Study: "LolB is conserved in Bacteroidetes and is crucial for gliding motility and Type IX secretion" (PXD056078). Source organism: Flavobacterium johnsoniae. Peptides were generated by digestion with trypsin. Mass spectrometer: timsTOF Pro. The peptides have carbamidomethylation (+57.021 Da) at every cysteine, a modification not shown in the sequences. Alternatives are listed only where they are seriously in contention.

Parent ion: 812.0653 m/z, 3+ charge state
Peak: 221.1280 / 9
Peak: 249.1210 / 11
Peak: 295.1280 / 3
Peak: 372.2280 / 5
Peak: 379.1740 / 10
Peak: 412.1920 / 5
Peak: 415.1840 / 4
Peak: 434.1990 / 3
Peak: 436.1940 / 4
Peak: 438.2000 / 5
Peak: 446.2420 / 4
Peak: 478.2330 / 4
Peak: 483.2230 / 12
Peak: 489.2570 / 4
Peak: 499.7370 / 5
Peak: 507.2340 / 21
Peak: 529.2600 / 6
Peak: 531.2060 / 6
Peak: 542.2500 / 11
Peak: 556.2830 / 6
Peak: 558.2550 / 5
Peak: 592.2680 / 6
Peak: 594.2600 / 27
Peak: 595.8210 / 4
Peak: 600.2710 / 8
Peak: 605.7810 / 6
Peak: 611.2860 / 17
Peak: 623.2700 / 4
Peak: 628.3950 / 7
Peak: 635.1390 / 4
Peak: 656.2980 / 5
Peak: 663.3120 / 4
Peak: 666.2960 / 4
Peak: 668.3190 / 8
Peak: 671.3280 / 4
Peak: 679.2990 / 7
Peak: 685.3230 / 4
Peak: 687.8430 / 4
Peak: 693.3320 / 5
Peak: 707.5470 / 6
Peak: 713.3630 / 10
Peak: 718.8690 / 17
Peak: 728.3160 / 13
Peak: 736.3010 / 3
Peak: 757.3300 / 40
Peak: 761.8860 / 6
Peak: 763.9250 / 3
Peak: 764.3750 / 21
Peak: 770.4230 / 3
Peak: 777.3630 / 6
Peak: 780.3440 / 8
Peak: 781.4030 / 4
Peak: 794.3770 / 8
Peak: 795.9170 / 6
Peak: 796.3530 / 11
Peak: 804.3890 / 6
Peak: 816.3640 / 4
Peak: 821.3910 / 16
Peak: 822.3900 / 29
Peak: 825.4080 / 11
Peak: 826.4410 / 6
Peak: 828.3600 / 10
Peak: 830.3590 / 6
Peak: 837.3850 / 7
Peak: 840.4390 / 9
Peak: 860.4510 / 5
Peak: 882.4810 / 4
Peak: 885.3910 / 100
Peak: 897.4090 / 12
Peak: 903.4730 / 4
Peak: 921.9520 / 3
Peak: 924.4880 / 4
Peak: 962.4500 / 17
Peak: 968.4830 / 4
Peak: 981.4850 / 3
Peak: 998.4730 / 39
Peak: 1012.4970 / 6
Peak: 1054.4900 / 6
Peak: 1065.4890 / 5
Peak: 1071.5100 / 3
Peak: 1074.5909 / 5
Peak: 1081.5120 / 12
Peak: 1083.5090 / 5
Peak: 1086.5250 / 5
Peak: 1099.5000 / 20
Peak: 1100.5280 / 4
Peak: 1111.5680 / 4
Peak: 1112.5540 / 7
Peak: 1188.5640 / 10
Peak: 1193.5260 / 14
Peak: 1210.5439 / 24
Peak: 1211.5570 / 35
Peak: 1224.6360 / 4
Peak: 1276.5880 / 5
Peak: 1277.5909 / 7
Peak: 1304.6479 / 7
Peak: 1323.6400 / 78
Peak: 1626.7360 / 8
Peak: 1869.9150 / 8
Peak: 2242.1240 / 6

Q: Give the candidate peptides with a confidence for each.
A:
1. TFYAQGQTGQQLLLGAYSAM[Oxidation]NR: almost certain

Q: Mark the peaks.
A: 436.1940 (y_3), 507.2340 (y_4), 594.2600 (y_5), 757.3300 (y_6), 379.1740 (y_6++), 828.3600 (y_7), 885.3910 (y_8), 998.4730 (y_9), 499.7370 (y_9++), 1111.5680 (y_10), 556.2830 (y_10++), 1224.6360 (y_11), 249.1210 (b_2), 412.1920 (b_3), 483.2230 (b_4), 611.2860 (b_5), 796.3530 (b_7), 897.4090 (b_8), 1210.5439 (b_11), 1323.6400 (b_12), 693.3320 (y_6-CH4SO), 821.3910 (y_8-CH4SO), 434.1990 (y_8-H2O++), 1193.5260 (b_11-NH3), 221.1280 (a_2), 1211.5570 (b_11 isotope)

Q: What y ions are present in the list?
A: y3, y4, y5, y6, y7, y8, y9, y10 and y11.

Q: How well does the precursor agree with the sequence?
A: -0.3 ppm, based on a calculated m/z of 812.0655.

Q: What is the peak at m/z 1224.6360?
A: At m/z 1224.6360: y_11, corresponding to the last 11 residues (LLLGAYSAMNR), charge 1+.